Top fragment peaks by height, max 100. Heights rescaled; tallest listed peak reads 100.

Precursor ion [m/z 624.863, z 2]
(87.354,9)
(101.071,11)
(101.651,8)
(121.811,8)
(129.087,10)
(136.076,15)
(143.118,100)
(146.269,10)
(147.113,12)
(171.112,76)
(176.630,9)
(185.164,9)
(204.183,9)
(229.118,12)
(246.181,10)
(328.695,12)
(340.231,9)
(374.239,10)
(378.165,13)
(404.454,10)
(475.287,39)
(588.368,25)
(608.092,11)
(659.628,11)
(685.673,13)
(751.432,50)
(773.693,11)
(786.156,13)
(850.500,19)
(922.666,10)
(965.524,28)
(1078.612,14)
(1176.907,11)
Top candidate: AVLDVYLTQVK
Probability: 99%
Modifications: none
Molecular formula: C58H97N13O17
Monoisotopic mass: 1247.7125 Da
Explained intensity: 71%
Bonds covered: 9 of 10
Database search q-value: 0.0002
Residues the ladder does not order: A1-V2
Interpreted peaks: 147.113 (y(1)); 246.181 (y(2)); 374.239 (y(3)); 475.287 (y(4)); 588.368 (y(5)); 751.432 (y(6)); 850.500 (y(7)); 965.524 (y(8)); 1078.612 (y(9)); 171.112 (b(2)); 143.118 (a(2)); 229.118 (int(LD)); 378.165 (int(DVY)); 101.071 (immonium Q); 136.076 (immonium Y)

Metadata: The sample derives from Sparus aurata. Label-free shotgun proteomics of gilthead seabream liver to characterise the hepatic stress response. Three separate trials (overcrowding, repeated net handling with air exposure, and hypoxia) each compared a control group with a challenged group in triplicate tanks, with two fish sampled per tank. Proteolytic enzyme: trypsin. Instrument | Q Exactive.